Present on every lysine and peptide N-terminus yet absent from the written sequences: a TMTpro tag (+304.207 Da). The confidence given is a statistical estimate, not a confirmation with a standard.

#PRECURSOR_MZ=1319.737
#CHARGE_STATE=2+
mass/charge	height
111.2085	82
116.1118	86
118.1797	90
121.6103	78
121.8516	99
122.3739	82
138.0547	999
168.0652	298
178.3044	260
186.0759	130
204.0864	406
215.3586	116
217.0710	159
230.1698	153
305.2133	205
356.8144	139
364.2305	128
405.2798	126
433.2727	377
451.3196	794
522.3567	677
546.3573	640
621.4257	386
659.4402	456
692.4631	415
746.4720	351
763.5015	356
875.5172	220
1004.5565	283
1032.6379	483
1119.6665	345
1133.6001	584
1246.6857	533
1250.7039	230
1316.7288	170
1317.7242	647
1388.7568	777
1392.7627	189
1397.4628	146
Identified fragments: 305.21 cleaved tag, 405.28 a2, 433.27 b2, 451.32 y1, 522.36 y2, 546.36 b3, 621.43 y3, 659.44 b4, 692.46 y4, 746.47 b5, 763.50 y5, 875.52 b6, 1004.56 b7, 1032.64 y8, 1119.67 y9, 1133.60 b8, 1246.69 b9, 1250.70 y10, 1317.72 b10, 1388.76 b11
Peptide call: GAILSEEELAAMSPTAAAVAK
Conf.: confident, 99%
Calculated mass: 2637.4544 Da; Share of listed intensity explained: 70%; Neutral mass: 2637.459 Da; Stretches of unproven order: G1-A2, P14-A16

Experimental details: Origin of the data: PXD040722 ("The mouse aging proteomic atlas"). Organism: Mus musculus. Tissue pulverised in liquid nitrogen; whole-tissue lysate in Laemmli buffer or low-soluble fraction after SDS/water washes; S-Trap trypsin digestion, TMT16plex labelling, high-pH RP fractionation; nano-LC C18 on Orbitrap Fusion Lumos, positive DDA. Sample details: strain: C57BL/6J; genotype: wild type; mixed in run: ages 6, 15, 24 and 30 months. The protease here was trypsin. The mass spectrometer used for acquisition was Orbitrap Fusion Lumos.